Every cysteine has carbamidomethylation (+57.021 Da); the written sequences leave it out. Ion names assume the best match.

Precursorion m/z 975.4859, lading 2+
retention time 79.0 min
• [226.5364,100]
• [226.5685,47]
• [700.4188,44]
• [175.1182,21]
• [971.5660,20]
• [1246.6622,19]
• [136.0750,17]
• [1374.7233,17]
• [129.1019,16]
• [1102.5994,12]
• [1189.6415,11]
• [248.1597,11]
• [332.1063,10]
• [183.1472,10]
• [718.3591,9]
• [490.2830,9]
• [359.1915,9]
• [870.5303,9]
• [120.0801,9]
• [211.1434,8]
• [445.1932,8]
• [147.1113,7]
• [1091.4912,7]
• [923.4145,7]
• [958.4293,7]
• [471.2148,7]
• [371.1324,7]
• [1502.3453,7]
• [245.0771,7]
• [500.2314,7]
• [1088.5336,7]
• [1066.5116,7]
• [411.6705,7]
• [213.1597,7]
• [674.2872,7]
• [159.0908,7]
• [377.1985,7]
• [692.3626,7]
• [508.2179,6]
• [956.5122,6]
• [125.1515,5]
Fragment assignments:
y(1) +K 147.1113
y(2) +T 248.1597
y(3) +E 377.1985
y(4) +I 490.2830
y(6) +PI 700.4188
y(8) +GL 870.5303
y(9) +T 971.5660
y(10) +M 1102.5994
y(11) +S 1189.6415
y(12) +G 1246.6622
y(14) +GA 1374.7233
b(4) 445.1932
y(1)-H2O 129.1019
y(3)-H2O 359.1915
SDE internal 332.1063
Best hit: LSDEMGAGSMTGLPIIETK
Reliability: high
Other possibilities: nothing close
Calculated monoisotopic mass: 1948.9486 Da | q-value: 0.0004 | Precursor neutral mass: 1948.957 Da | Stretches of unproven order: L1-E4, G6-A7, G12-L13, P14-I15

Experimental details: Conditions of this sample: material: tomb wall material. For digestion, trypsin was used. Spectrometer: Orbitrap Exploris 480.